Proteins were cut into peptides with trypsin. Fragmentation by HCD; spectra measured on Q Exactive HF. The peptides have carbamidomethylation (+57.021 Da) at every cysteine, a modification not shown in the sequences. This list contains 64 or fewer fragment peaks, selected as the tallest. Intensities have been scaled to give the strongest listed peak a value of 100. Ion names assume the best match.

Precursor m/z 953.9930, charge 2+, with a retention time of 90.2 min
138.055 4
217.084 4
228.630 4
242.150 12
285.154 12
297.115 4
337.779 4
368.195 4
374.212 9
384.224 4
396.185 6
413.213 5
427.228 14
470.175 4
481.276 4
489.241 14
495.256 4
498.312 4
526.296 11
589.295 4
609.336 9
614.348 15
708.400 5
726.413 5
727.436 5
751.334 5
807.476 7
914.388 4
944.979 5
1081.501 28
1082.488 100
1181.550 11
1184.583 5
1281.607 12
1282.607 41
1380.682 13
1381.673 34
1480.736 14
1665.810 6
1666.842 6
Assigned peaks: 374.212 [y3], 489.241 [y4], 751.334 [y6], 914.388 [y7], 1082.488 [y9], 1181.550 [y10], 1282.607 [y11], 413.213 [b4], 726.413 [b7], 396.185 [b4-NH3], 495.256 [b5-NH3], 708.400 [b7-H2O], 807.476 [b8-H2O], 944.979 [precursor-H2O²⁺], 285.154 [NAV internal]
Proposed sequence: INNAVITVPAYFN[Deamidated]DAQR
Posterior probability: 65%
Competing matches: INNAIVTVPAYFN[Deamidated]DAQR (35%)